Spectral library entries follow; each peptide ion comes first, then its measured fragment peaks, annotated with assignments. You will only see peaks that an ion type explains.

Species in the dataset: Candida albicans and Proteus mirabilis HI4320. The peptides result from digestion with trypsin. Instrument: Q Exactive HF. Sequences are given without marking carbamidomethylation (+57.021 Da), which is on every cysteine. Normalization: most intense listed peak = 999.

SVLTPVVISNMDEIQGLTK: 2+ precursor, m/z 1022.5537
129.103 152 y1-H2O
130.087 50 y1-NH3
147.113 92 y1
159.113 794 a2
169.134 663 int(PV-CO)
171.113 51 int(GL)
185.165 103 int(VL-CO)
187.108 999 b2
187.145 104 int(LT-CO)
197.129 985 int(PV)
199.108 93 int(TP)
213.159 78 int(VL)
215.139 546 int(LT)
243.135 77 int(EI)
248.161 183 y2
282.182 112 b3-H2O
296.197 842 int(PVV)
298.177 190 int(TPV)
300.192 481 b3
361.246 50 y3
383.231 186 b4-H2O
397.246 148 int(TPVV)
401.240 214 b4
409.283 182 int(PVVI)
418.267 349 y4
496.316 84 int(PVVIS)
528.315 74 y5-H2O
529.300 157 y5-NH3
546.325 287 y5
579.352 73 b6-H2O
659.409 180 y6
678.423 47 b7-H2O
788.458 196 y7
903.472 155 y8
1034.518 77 y9
1148.561 83 y10
1235.596 300 y11
1348.683 212 y12
1447.755 136 y13
1448.760 145 y13 13C
1643.860 221 y15
Probability correct: 99%

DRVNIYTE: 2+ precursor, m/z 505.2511
130.050 81 y1-H2O
136.075 999 imm Y
148.060 228 y1
231.097 48 y2-H2O
237.121 25 int(YT-CO)
249.104 118 y2
255.108 91 b2-NH3
265.118 37 int(YT)
272.134 53 b2
343.209 27 a3
354.178 40 b3-NH3
370.220 20 int(RVN)
394.165 24 y3-H2O
457.249 38 a4
468.221 47 b4-NH3
485.246 252 b4
570.334 408 a5
598.330 188 b5
733.398 154 a6
761.393 69 b6
Probability correct: 99%

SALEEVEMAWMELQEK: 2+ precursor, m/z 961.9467
129.102 494 y1-H2O
131.082 468 a2
147.112 477 y1
159.077 553 b2
159.091 568 imm W
272.164 710 b3
276.157 386 y2
340.150 423 int(EEV-H2O)
358.161 369 int(EEV)
372.175 788 int(LEE)
383.188 502 b4-H2O
386.205 683 y3-H2O
387.190 556 y3-NH3
401.205 743 b4
447.171 413 int(WME)
517.303 875 y4
530.249 436 b5
777.381 999 y6
1034.481 414 y8
Probability correct: 99%